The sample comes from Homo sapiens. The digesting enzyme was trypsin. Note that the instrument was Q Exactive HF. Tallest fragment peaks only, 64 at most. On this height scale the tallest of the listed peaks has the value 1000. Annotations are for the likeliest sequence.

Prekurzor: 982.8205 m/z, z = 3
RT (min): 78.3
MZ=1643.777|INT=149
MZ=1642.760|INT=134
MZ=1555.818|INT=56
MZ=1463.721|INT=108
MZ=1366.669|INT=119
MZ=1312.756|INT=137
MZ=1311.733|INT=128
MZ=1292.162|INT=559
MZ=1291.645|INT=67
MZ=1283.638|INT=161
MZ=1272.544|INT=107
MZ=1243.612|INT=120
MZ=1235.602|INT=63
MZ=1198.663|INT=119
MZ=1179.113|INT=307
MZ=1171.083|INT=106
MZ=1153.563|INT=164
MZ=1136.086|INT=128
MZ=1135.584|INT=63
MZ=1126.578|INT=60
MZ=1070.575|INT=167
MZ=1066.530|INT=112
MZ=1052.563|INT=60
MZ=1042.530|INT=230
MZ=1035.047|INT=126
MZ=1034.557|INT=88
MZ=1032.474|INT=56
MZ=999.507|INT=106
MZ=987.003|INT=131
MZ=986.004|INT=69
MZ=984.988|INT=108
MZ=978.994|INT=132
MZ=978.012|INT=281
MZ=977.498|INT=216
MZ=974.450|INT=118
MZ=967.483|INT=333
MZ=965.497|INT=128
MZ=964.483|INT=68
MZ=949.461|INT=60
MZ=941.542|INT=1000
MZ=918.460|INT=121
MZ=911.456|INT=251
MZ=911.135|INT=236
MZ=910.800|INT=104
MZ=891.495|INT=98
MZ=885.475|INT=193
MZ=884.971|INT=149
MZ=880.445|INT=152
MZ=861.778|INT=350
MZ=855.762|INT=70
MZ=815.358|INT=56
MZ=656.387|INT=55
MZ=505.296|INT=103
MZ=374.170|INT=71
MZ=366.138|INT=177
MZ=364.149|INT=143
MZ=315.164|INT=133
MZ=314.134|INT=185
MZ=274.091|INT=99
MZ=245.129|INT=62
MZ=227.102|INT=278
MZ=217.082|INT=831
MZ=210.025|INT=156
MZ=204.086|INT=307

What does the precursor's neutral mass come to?
With 1.00728 as the proton mass, (m/z − 1.00728) × 3 = 2945.440 Da.

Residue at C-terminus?
Lysine, i.e. K.

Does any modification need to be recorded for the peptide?
Yes. To be listed: oxidation on W7.

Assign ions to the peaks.
505.296 [y5], 941.542 [y9], 1070.575 [y10], 1198.663 [y11], 656.387 [y12++], 1555.818 [y14], 884.971 [y16++], 978.012 [y17++], 1034.557 [y18++], 1135.584 [y19++], 1179.113 [y20++], 1243.612 [y21++], 1292.162 [y22++], 910.800 [y23+++], 217.082 [b2], 364.149 [b3], 1052.563 [y10-H2O], 1126.578 [y19-H2O++], 1283.638 [y22-NH3++], 314.134 [internal PES], 374.170 [internal EFP], 885.475 [y16++ isotope], 911.135 [y23+++ isotope], 1136.086 [y19++ isotope]

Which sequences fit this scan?
1) SEFPESW(+15.99)LWNVEDLKEPPKNGISTK: highly likely
2) SEFPESWLW(+15.99)NVEDLKEPPKNGISTK: less likely
These differ only in where the modification sits.